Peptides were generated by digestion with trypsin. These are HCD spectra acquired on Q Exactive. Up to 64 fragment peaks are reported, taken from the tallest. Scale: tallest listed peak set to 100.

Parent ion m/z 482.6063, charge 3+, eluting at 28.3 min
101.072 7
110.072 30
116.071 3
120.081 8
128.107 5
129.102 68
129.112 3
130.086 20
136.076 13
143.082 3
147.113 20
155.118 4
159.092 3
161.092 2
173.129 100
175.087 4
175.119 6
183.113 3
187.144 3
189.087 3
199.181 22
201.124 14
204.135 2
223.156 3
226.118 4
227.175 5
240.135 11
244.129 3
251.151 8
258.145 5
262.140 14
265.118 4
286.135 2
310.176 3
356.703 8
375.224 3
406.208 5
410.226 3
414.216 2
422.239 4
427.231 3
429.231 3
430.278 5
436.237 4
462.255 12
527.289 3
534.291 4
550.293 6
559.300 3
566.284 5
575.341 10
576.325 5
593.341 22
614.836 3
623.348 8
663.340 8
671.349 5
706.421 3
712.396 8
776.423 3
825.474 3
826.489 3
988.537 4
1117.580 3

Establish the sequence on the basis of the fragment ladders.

The neutral mass of the precursor (m/z 482.6063, 3+) is 1444.797 Da.

y ladder as read from the C-terminus, with water plus a proton (19.018) as the base:
y1 147.113: +128.095 = K
y2 262.140: +115.027 = D
y3 375.224: +113.084 = L/I
y4 462.255: +87.031 = S
y5 575.341: +113.086 = L/I
y6 712.396: +137.055 = H
y7 825.474: +113.078 = L/I
y8 988.537: +163.063 = Y
y9 1117.580: +129.043 = E
Intact peptide (MH+) less the final y ion: 328.22 = a stretch of undetermined residues

These singly charged ions give only part of the sequence: <328.22>EYLHLSLDK. Each L may be isoleucine.

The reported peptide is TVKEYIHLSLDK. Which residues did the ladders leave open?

TVK weighs 328.211, for the gap of 328.22.
The whole peptide comes to 1444.793 Da, against 1444.797 measured.

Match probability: 0.99
Marked peaks: immonium H (110.072), y1-H2O (129.102), y1-NH3 (130.086), immonium Y (136.076), y1 (147.113), a2 (173.129), b2-H2O (183.113), b2 (201.124), IH-CO internal (223.156), KE-H2O internal (240.135), y2-H2O (244.129), IH internal (251.151), KE internal (258.145), y2 (262.140), y6²⁺ (356.703), y3 (375.224), YIH internal (414.216), b7-H2O²⁺ (427.231), b7²⁺ (436.237), y4 (462.255), b9-H2O²⁺ (527.289), KEYI internal (534.291), y9-H2O²⁺ (550.293), y9²⁺ (559.300), y5 (575.341), y10-NH3²⁺ (614.836), y10²⁺ (623.348), y6 (712.396), y7 (825.474), y8 (988.537), y9 (1117.580)